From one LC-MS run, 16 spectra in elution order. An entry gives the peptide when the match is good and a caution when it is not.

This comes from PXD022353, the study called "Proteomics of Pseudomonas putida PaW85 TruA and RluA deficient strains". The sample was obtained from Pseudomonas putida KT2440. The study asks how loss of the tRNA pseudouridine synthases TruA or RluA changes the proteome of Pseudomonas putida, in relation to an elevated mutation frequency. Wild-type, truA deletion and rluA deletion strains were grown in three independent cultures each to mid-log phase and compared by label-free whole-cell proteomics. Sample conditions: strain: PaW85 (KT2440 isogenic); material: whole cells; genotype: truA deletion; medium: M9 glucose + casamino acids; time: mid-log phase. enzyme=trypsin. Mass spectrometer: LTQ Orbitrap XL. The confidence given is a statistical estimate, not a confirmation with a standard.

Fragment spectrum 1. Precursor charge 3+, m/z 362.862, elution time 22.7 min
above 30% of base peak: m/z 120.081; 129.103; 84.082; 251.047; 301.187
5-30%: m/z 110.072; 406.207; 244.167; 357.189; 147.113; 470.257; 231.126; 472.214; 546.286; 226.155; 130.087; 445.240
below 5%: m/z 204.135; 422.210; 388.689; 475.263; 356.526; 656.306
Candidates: {"FKHQTSNPK": "99%"}
Modified residues: none; Calculated mass: 1085.5618 Da; Intensity explained: 80%; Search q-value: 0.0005; Species: Pseudomonas putida; Residues whose order the peaks leave open: H3-Q4, S6-N7
Interpreted peaks:
K-NH3 immonium	84.082
H immonium	110.072
F immonium	120.081
y1-H2O	129.103
y1-NH3	130.087
y1	147.113
y2-H2O	226.155
y2	244.167
prec-NH3+++	357.189
y7++	406.207
b7++	422.210
y4	445.240
y8++	470.257
y5	546.286

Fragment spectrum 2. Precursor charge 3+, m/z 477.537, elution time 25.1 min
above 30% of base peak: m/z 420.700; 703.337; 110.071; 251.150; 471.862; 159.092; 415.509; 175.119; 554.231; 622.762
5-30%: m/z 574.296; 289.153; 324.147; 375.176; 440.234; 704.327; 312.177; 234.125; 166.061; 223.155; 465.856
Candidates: {"WHDQDGDHQHR": "99%"}
Modified residues: none; Calculated mass: 1429.5872 Da; Intensity explained: 57%; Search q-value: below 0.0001; Species: Pseudomonas putida; Residues whose order the peaks leave open: D3-D5, G6-D7
Interpreted peaks:
H immonium	110.071
W immonium	159.092
y1	175.119
y4++	289.153
y2	312.177
b2	324.147
y6++	375.176
y10+++	415.509
y3	440.234
prec-NH3+++	471.862
y9++	554.231
y10++	622.762

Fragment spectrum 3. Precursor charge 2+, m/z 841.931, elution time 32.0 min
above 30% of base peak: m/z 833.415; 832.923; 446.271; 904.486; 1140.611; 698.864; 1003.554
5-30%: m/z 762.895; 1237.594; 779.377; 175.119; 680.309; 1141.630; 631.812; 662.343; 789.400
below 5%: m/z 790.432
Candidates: {"ASGAGGQHINKTDSAIR": "90%"}
Modified residues: none; Calculated mass: 1681.8496 Da; Intensity explained: 76%; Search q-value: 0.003; Species: Pseudomonas putida; Residues whose order the peaks leave open: A1-S2, G3-A4, G5-I9, T12-D13, S14-I16
Interpreted peaks:
y1	175.119
y4	446.271
y6	662.343
y13++	698.864
y15++	762.895
b9	779.377
y7	790.432
prec-H2O++	832.923
prec-NH3++	833.415
y8	904.486
b13	1237.594

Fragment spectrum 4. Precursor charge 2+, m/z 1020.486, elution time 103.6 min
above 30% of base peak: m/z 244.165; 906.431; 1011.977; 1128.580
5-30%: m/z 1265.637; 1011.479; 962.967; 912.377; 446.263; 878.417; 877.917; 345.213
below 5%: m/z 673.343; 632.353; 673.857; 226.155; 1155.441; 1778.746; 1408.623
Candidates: {"DIGPNDYHGGEGPVSVTTPK": "90%"}
Modified residues: none; Calculated mass: 2038.9596 Da; Intensity explained: 96%; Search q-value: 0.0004; Species: Pseudomonas putida; Residues whose order the peaks leave open: P4-Y7, G9-V14, S15-V16, P19-K20
Interpreted peaks:
y2-H2O	226.155
y2	244.165
y3	345.213
y4	446.263
y6	632.353
y17++	877.917
y17++ 13C	878.417
y18++	906.431
b8	912.377
y19++	962.967
prec-H2O++	1011.479
prec-NH3++	1011.977
y12	1128.580
y13	1265.637
b14	1408.623

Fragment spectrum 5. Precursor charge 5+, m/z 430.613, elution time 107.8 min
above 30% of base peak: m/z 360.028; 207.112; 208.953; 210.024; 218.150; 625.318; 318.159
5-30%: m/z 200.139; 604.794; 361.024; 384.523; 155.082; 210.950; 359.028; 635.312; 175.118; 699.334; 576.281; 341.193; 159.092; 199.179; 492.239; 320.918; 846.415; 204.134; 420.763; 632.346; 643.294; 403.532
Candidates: {"DGRWQANLGPAHFGSDVHGK": "90%"}
Modified residues: none; Calculated mass: 2148.0249 Da; Intensity explained: 21%; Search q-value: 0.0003; Species: Pseudomonas putida; Residues whose order the peaks leave open: D1-Q5, A6-L8, P10-A11, G14-V17, G19-K20
Interpreted peaks:
W immonium	159.092
y2	204.134
y3	341.193
y11+++	384.523
y12+++	403.532
y9++	492.239
y11++	576.281
y12++	604.794
b5	643.294
y7	699.334
y8	846.415

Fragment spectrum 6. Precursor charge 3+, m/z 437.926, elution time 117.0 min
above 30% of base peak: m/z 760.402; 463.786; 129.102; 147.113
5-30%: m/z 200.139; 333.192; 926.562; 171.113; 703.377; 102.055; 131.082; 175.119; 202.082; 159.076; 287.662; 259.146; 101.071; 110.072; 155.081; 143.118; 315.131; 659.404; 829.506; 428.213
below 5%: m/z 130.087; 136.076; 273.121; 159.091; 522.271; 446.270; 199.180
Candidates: {"ASNLPGIEAALKK": "99%"}
Modified residues: none; Calculated mass: 1310.7558 Da; Intensity explained: 46%; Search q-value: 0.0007; Species: Pseudomonas putida; Residues whose order the peaks leave open: A1-S2, G6-I7, E8-K12
Interpreted peaks:
E immonium	102.055
y1-H2O	129.102
y1-NH3	130.087
a2	131.082
y1	147.113
b2	159.076
b3	273.121
y9++	463.786
b6-H2O	522.271
y6	659.404
y8	829.506
y9	926.562

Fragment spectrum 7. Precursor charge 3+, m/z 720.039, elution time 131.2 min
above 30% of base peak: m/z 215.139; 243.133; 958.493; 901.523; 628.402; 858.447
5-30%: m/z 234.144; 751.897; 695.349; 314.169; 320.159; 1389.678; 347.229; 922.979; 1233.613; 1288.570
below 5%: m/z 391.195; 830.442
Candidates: {"LEAEGGVLGVC(cam)DKSDPALISK": "90%"}
Modified residues: carbamidomethylation on C11; Calculated mass: 2157.0987 Da; Intensity explained: 85%; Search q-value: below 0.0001; Species: Pseudomonas putida; Residues whose order the peaks leave open: L1-E2, G5-V7, G9-V10, C11-D15, P16-L18, S20-K21
Interpreted peaks:
a2	215.139
y2	234.144
b2	243.133
b3	314.169
y3	347.229
y6	628.402
y13++	695.349
y14++	751.897
y17++	858.447
y18++	922.979
y19++	958.493
y11	1233.613
y13	1389.678

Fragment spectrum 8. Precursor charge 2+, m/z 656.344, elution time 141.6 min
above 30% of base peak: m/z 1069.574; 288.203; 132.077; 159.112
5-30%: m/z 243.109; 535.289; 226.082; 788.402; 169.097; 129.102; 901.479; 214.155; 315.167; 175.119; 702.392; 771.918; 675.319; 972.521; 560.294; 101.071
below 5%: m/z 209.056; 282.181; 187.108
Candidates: {"NQPAILDAQWR": "99%"}
Modified residues: none; Calculated mass: 1310.6731 Da; Intensity explained: 58%; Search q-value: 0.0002; Species: Pseudomonas putida; Residues whose order the peaks leave open: N1-Q2, A8-W10
Interpreted peaks:
Q immonium	101.071
int. PA	169.097
y1	175.119
b2-NH3	226.082
b2	243.109
int. PAI	282.181
y9++	535.289
y4	560.294
y5	675.319
y6	788.402
y7	901.479
y8	972.521
y9	1069.574

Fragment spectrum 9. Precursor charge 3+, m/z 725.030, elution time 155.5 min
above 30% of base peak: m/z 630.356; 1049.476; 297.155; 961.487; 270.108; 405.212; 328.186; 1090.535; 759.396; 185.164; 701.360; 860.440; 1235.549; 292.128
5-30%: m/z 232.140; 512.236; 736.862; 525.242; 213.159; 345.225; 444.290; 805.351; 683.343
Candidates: {"QYLPAQPGDIETTEGEVIGR": "99%"}
Modified residues: none; Calculated mass: 2172.0699 Da; Intensity explained: 78%; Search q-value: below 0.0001; Species: Pseudomonas putida; Residues whose order the peaks leave open: Q1-Y2, P4-Q6, P7-I10, G15-E16, G19-R20
Interpreted peaks:
int. VI-CO	185.164
int. VI	213.159
y2	232.140
int. PGD	270.108
b2	292.128
int. PAQ	297.155
y3	345.225
b3	405.212
y4	444.290
int. PGDIE	512.236
y6	630.356
b6-H2O	683.343
b6	701.360
y14++	736.862
y7	759.396
y8	860.440
y9	961.487
y10	1090.535

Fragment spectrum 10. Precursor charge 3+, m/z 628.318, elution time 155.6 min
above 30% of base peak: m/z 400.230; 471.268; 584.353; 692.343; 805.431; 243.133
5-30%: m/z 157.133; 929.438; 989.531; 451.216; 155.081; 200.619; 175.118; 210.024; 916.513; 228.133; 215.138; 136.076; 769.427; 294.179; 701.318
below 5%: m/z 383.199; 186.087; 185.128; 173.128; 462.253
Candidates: {"LPDGFGNLDANGQLAPGAR": "90%"}
Modified residues: none; Calculated mass: 1881.9333 Da; Intensity explained: 58%; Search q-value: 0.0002; Species: Pseudomonas putida; Residues whose order the peaks leave open: L1-D9, A10-N11, G12-Q13, P16-A18
Interpreted peaks:
int. PG	155.081
int. LA-CO	157.133
y1	175.118
int. LA	185.128
int. AN	186.087
y4++	200.619
int. NL	228.133
y4	400.230
y5	471.268
y6	584.353
y8	769.427
b9	929.438

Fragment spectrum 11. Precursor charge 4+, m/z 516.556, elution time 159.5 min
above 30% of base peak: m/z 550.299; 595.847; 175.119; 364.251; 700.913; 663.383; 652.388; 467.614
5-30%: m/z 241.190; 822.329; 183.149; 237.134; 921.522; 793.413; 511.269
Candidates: {"HVIEALPLGVIKDDKFIR": "90%"}
Modified residues: none; Calculated mass: 2062.1939 Da; Intensity explained: 77%; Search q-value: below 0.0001; Species: Pseudomonas putida; Residues whose order the peaks leave open: H1-V2, I3-A5, G9-I11, D13-I17
Interpreted peaks:
y1	175.119
b2	237.134
y12+++	467.614
b5	550.299
y10++	595.847
y11++	652.388
b6	663.383
y12++	700.913
y6	793.413
y7	921.522

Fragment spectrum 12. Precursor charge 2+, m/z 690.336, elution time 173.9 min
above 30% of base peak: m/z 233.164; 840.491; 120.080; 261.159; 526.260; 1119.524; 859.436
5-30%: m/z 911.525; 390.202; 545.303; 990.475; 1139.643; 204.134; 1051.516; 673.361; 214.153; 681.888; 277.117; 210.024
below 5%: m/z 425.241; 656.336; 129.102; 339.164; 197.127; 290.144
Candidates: {"LFEMWQNNLGK": "90%"}
Modified residues: none; Calculated mass: 1378.6704 Da; Intensity explained: 63%; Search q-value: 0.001; Species: Pseudomonas putida; Residues whose order the peaks leave open: L1-F2, N7-L9, G10-K11
Interpreted peaks:
F immonium	120.080
y1-H2O	129.102
y2	204.134
a2	233.164
b2	261.159
int. FE	277.117
b3	390.202
y5	545.303
y6-NH3	656.336
y6	673.361
y7	859.436
y8	990.475
y9	1119.524

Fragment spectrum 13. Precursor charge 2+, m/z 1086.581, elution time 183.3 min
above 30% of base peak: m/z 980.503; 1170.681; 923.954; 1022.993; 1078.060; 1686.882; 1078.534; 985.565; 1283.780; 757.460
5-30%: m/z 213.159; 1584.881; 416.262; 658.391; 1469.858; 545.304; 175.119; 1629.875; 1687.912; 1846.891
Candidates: {"VLLC(cam)GC(cam)GELGKEVVIELQR": "99%"}
Modified residues: carbamidomethylation on C4 and carbamidomethylation on C6; Calculated mass: 2171.1442 Da; Intensity explained: 80%; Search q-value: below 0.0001; Species: Pseudomonas putida; Residues whose order the peaks leave open: V1-L2, G7-E8, G10-K11, E12-V13, L17-Q18
Interpreted peaks:
y1	175.119
b2	213.159
y3	416.262
y4	545.304
y5	658.391
y6	757.460
y16++	923.954
y17++	980.503
y8	985.565
prec-NH3++	1078.060
y10	1170.681
y11	1283.780
y13	1469.858
y14	1629.875
y15	1686.882
y16	1846.891

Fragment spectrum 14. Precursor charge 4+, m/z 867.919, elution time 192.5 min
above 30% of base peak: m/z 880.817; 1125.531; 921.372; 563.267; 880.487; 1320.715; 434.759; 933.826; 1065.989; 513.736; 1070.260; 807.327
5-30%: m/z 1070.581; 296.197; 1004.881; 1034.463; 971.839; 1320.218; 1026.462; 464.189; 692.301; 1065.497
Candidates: {"VLANEGC(cam)ADADVVLVQHQPSLFALNDEVC(cam)ER": "60%"}
Interpreted peaks:
y3	464.189
y4	563.267
y5	692.301
y6	807.327
y7	921.372
y8	1034.463

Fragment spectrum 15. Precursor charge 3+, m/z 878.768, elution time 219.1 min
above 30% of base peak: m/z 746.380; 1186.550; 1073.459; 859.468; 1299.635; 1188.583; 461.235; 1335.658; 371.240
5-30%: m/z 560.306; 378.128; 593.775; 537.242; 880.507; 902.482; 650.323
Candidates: {"RLTPSNC(cam)DELLFDDVIWVDQAK": "90%"}
Modified residues: carbamidomethylation on C7; Calculated mass: 2633.2796 Da; Intensity explained: 97%; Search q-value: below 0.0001; Species: Pseudomonas putida; Residues whose order the peaks leave open: R1-T3, P4-E9, D13-V15, D19-K22
Interpreted peaks:
b3	371.240
int. FDD	378.128
y4	461.235
b9++	537.242
y5	560.306
b10++	593.775
b11++	650.323
y6	746.380
y7	859.468
b9	1073.459
b10	1186.550
y10	1188.583
b11	1299.635
y11	1335.658

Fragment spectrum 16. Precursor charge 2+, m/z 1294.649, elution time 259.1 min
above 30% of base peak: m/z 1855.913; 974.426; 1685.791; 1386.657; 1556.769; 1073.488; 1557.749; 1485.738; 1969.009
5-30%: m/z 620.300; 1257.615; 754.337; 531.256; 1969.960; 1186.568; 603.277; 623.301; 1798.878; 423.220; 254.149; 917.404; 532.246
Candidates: {"ASIYNALGLEAVEALVGYMAEFEK": "99%"}
Modified residues: none; Calculated mass: 2587.2880 Da; Intensity explained: 92%; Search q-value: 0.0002; Species: Pseudomonas putida; Residues whose order the peaks leave open: A1-A6, A20-E21, F22-K24
Interpreted peaks:
b3-H2O	254.149
y3	423.220
b5-H2O	531.256
b5-NH3	532.246
b6-NH3	603.277
b6	620.300
y5	623.301
y6	754.337
y7	917.404
y8	974.426
y9	1073.488
y10	1186.568
y11	1257.615
y12	1386.657
y13	1485.738
y14	1556.769
y15	1685.791
y16	1798.878
y17	1855.913
y18	1969.009